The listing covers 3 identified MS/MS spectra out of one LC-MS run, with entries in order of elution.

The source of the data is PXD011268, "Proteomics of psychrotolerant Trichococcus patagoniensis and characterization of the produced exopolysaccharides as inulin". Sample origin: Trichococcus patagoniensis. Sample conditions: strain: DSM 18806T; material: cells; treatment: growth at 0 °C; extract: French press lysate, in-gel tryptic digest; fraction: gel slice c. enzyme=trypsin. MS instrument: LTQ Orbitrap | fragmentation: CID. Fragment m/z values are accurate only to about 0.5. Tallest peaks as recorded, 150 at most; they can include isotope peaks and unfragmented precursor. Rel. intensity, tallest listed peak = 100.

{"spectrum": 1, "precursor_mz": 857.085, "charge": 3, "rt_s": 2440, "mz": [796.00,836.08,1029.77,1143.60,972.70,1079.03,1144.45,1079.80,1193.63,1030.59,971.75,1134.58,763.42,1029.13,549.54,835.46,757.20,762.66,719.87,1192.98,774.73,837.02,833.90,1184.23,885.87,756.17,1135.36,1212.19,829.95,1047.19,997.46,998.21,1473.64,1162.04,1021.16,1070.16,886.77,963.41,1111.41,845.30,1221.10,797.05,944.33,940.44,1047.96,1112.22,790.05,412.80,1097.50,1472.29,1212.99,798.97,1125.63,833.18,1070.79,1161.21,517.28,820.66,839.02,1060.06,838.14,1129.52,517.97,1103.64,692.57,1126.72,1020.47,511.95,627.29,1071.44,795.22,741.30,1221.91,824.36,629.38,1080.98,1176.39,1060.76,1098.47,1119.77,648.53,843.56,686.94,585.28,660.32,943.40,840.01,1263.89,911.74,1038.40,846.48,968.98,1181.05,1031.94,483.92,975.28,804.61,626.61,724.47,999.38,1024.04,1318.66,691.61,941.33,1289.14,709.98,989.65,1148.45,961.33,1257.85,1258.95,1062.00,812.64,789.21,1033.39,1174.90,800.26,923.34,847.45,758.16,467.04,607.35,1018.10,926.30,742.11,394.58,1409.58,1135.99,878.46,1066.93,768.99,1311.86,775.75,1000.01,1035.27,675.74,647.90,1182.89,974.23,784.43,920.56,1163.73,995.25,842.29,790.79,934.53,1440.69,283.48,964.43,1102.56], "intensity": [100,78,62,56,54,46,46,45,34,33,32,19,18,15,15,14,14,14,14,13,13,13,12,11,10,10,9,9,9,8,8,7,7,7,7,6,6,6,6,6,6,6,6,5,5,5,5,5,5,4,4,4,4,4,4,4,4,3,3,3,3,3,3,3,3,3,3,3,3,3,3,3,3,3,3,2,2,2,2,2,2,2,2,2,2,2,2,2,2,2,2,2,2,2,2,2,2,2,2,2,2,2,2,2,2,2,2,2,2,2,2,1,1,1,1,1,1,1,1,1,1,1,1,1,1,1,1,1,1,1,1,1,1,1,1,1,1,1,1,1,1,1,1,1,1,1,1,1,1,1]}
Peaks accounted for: 796.00 y21^3+, 1029.77 y18^2+, 1143.60 y20^2+, 1079.03 y19^2+, 971.75 y17^2+, 1134.58 y20-18^2+, 549.54 y9^2+, 762.66 y20^3+, 719.87 y19^3+, 1192.98 y21^2+, 833.90 y22^3+, 1184.23 y21-18^2+, 885.87 y15^2+, 756.17 y13^2+, 1212.19 b22^2+, 1097.50 y9, 627.29 b6, 1098.47 y9 M+1, 943.40 y16^2+
Rank 1: ALVEVDGDMEKAVDYLRENGM[Oxidation]AK (98%)
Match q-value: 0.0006

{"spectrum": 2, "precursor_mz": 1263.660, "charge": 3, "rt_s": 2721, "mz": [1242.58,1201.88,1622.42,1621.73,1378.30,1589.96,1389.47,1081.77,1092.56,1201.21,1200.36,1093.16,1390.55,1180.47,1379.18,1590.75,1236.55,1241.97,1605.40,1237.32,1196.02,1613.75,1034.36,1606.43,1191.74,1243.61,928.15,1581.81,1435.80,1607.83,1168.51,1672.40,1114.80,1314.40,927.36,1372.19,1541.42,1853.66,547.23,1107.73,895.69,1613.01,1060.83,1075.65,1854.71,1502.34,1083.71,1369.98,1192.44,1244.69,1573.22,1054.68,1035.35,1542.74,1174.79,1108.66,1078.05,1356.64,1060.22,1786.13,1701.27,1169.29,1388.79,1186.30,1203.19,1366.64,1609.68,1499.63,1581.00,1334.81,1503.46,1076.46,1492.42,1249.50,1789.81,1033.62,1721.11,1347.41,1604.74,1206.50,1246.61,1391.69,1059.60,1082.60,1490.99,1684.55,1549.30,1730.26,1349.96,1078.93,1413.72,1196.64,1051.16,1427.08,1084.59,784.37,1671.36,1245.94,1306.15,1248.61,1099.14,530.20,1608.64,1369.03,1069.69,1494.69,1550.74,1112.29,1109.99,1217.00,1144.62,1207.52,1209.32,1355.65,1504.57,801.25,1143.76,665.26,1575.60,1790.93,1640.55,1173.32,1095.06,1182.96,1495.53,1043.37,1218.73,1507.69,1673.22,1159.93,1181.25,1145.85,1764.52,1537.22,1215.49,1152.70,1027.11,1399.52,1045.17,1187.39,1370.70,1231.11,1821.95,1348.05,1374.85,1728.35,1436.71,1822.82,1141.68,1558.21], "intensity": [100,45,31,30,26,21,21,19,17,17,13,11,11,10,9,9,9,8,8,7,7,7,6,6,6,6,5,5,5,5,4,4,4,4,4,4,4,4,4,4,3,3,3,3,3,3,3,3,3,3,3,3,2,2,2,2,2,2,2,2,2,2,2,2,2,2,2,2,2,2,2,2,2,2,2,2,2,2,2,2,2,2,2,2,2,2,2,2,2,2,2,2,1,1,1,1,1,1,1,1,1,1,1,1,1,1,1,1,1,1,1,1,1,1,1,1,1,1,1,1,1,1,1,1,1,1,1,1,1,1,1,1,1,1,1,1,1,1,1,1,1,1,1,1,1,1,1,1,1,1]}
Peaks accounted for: 1201.88 y32^3+, 1621.73 y29^2+, 1378.30 y25^2+, 1389.47 y12, 1081.77 y29^3+, 1092.56 y19^2+, 1200.36 b22^2+, 1390.55 y12 M+1, 1605.40 b15, 1034.36 b9, 1606.43 b15 M+1, 1435.80 y26^2+, 1607.83 b29^2+, 1672.40 b30^2+, 1314.40 y23^2+, 547.23 b5, 1573.22 y28^2+, 1035.35 b9 M+1
Rank 1: ADFNVPM[Oxidation]KDGAITNDNRIVQALPTINYLIENNAK (99%)
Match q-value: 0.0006

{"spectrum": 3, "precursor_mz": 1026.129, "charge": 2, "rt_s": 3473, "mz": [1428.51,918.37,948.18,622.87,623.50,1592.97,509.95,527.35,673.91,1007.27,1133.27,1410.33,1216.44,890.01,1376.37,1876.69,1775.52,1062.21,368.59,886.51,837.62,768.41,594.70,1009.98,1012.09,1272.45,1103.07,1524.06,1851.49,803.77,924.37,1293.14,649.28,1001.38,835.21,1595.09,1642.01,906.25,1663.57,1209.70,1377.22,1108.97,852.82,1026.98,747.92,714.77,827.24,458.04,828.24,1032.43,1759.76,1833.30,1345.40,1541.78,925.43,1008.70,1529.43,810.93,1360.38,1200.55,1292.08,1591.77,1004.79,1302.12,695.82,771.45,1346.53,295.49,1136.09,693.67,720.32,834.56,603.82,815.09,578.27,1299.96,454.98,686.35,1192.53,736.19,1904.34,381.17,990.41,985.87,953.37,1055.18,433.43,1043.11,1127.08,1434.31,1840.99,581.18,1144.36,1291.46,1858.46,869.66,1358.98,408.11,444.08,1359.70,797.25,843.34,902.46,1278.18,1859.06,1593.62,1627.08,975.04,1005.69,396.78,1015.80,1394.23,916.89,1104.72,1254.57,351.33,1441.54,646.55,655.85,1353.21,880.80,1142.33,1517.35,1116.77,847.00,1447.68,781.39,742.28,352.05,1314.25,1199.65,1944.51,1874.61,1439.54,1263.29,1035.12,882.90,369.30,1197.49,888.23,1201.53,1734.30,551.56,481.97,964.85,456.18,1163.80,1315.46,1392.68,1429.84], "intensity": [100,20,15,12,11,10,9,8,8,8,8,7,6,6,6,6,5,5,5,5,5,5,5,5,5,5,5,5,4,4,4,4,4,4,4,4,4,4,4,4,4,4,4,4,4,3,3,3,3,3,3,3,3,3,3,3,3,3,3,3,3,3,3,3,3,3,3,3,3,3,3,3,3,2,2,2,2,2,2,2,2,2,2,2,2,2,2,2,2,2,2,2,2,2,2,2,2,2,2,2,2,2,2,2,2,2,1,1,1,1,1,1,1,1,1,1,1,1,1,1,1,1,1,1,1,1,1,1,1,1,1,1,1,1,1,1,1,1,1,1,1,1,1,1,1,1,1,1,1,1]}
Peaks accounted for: 1428.51 y13, 918.37 y8, 948.18 b9, 623.50 b6, 509.95 b5 or y5-17, 527.35 y5, 1216.44 y11, 1001.38 b10-18, 835.21 b8, 714.77 y13^2+, 1032.43 y9, 1541.78 y14, 720.32 b7
Rank 1: LIGLLLPDIANPFFPLVAK (99%)
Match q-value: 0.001